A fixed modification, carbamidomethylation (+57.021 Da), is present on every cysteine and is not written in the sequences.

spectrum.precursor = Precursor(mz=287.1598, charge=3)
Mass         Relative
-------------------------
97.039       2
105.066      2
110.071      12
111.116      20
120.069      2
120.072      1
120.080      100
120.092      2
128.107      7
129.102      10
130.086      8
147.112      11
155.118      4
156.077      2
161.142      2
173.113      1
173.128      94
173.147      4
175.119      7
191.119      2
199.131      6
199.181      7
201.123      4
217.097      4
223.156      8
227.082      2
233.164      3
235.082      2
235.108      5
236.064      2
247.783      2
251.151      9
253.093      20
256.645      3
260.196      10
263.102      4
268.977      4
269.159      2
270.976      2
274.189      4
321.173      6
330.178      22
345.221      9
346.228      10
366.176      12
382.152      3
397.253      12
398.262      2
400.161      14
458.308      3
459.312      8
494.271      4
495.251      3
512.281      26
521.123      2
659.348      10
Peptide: SIFDHIK, probability 99%
Modifications: none
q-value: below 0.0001
Measured neutral mass: 858.458 Da
Ion assignments:
147.112,y1 +K
260.196,y2 +I
397.253,y3 +H
199.131,y3²⁺
512.281,y4 +D
256.645,y4²⁺
659.348,y5 +F
330.178,y5²⁺
201.123,b2 +SI
129.102,y1-H2O
130.086,y1-NH3
494.271,y4-H2O
495.251,y4-NH3
321.173,y5-H2O²⁺
173.128,a2
223.156,internal HI-CO
235.108,internal FD-CO
251.151,internal HI
253.093,internal DH
263.102,internal FD
366.176,internal DHI
400.161,internal FDH
110.071,Imm-H
120.080,Imm-F

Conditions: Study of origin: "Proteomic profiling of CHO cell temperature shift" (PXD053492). This one is from Cricetulus griseus. Recorded for this sample: strain: CHO-K1 (monoclonal antibody producing); material: cells; medium: SFM-II; treatment: temperature shift to 31 °C. The proteins were cleaved with trypsin. Acquisition details: instrument Orbitrap Eclipse, fragmentation HCD.